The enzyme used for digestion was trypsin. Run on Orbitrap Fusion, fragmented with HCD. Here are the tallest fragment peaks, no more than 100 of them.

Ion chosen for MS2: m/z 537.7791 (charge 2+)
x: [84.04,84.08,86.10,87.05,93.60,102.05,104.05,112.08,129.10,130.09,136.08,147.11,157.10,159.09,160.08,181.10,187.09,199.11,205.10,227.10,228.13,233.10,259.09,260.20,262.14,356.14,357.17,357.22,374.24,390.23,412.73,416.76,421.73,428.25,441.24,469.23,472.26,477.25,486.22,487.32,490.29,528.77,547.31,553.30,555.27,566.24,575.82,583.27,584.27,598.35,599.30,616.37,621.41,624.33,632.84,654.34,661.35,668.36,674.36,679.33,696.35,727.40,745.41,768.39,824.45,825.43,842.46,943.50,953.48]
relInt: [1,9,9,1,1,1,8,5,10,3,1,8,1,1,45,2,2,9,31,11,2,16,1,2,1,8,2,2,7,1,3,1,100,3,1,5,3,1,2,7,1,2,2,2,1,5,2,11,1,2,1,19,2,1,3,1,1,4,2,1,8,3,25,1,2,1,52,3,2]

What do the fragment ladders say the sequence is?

With m/z 537.7791 and charge 2+, the precursor has a neutral mass of 1073.544 Da.

The y series goes from the C-terminus, and its starting value is water plus a proton (19.018):
y1 147.11: +128.09 = K
y2 260.20: +113.09 = L/I
y3 374.24: +114.04 = N
y4 487.32: +113.08 = L/I
y5 616.37: +129.05 = E
y6 745.41: +129.04 = E
y7 842.46: +97.05 = P
y8 943.50: +101.04 = T
What remains between the final y ion and the whole peptide (MH+)? 131.05 = M

matched_peptide = MTPEELNIK; calculated_mass = 1073.543 Da. These steps cannot tell L from I.

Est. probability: 0.99
Fragment annotation:
ion	m/z
y1	147.11
y2	260.20
y3	374.24
y4	487.32
y5	616.37
y6	745.41
y7	842.46
y7^2	421.73
y8	943.50
y8^2	472.26
b2	233.10
y1-18	129.10
y1-17	130.09
y3-17	357.22
y5-18	598.35
y6-18	727.40
y7-18	824.45
y7-17	825.43
y7-18^2	412.73
a2	205.10
prec-18^2	528.77
int. TP-18	181.10
int. TP	199.11
int. PE	227.10
int. LN	228.13
int. EE	259.09
int. PEE	356.14
int. ELN	357.17
int. PEEL	469.23
int. EELN	486.22
int. PEELN	583.27
int. PEELNI	696.35
imm. E-18	84.04
imm. K-17	84.08
imm. L/I	86.10
imm. N	87.05
imm. E	102.05
imm. M	104.05